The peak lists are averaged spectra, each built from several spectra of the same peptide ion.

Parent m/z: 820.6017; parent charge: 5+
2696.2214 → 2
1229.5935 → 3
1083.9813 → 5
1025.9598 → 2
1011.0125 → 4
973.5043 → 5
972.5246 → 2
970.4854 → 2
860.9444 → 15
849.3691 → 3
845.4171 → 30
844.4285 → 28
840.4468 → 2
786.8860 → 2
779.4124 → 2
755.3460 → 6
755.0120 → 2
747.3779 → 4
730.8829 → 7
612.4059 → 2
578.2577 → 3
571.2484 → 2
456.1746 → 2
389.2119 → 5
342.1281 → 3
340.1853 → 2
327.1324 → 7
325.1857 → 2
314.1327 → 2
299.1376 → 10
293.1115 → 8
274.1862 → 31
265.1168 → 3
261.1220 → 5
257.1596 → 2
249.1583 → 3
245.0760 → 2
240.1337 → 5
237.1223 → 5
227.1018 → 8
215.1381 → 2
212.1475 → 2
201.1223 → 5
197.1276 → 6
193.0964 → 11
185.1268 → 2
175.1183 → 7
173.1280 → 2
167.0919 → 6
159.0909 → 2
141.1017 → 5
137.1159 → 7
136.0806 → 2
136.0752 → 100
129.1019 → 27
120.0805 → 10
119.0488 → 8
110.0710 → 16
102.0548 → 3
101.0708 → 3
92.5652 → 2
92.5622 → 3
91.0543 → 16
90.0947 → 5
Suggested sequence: LKKEIPDEVHVDPYLC[Carbamidomethyl]TYYYEIN[Deamidated]N[Deamidated]QKPPFNDVR, probability 0.75 / LKKEIPDEVHVDPYLC[Carbamidomethyl]TYYYEINN[Deamidated]QKPPFN[Deamidated]DVR, probability 0.05 / LKKEIPDEVHVDPYLC[Carbamidomethyl]TYYYEIN[Deamidated]NQKPPFN[Deamidated]DVR, probability 0.05
Too few site-determining ions to place the modification firmly.
Protein: Periplasmic oligopeptide-binding protein OppA (oppA, P23843)
Organism: Escherichia coli
Assignments (first sequence): 101.0708 is imm(Q); 102.0548 is imm(E); 110.0710 is imm(H); 120.0805 is imm(F); 136.0752 is imm(Y); 175.1183 is y1; 237.1223 is int TY-CO; 245.0760 is int DE; 257.1596 is y2-NH3; 261.1220 is int PY; 265.1168 is int TY; 274.1862 is y2; 293.1115 is int YE; 299.1376 is int YY-CO; 327.1324 is int YY; 340.1853 is int EIP; 342.1281 is int PDE; 389.2119 is y3; 456.1746 is int YYE; 571.2484 is int PPFND; 578.2577 is int PDEVH; 612.4059 is b5; 747.3779 is y6; 786.8860 is y13^2+; 844.4285 is y7; 972.5246 is y8; 2696.2214 is y21

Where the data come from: Sample species: Escherichia coli. The method of fragmentation was HCD.